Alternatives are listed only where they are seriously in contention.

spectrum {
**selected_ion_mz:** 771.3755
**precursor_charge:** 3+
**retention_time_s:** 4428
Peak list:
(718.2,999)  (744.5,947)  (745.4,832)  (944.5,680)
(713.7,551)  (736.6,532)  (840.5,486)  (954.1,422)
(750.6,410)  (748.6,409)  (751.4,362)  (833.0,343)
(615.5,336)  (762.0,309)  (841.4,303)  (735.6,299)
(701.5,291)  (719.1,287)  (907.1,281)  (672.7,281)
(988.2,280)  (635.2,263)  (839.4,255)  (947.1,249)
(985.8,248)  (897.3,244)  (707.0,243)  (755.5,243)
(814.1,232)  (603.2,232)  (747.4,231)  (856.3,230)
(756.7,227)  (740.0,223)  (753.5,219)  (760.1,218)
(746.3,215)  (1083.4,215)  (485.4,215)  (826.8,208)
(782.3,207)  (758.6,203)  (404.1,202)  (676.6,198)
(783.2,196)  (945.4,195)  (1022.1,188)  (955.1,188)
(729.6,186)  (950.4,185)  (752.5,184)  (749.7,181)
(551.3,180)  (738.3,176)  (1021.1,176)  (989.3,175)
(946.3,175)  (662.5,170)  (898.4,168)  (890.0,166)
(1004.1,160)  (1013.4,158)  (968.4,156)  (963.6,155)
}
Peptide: (+57.02)-C(+57.02)SVIRDSLLQDGEFTMDLR
ID confidence: 70%
Observed mass: 2311.105 Da
Identified fragments: 404.1 (b3), 551.3 (b9^2), 615.5 (b10^2), 635.2 (y5), 701.5 (b12^2), 782.3 (y6), 839.4 (b14^2), 968.4 (y8), 1083.4 (y9)

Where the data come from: Digested with trypsin. Fragmentation used: CID. Expect fragment mass errors of up to 0.5 m/z.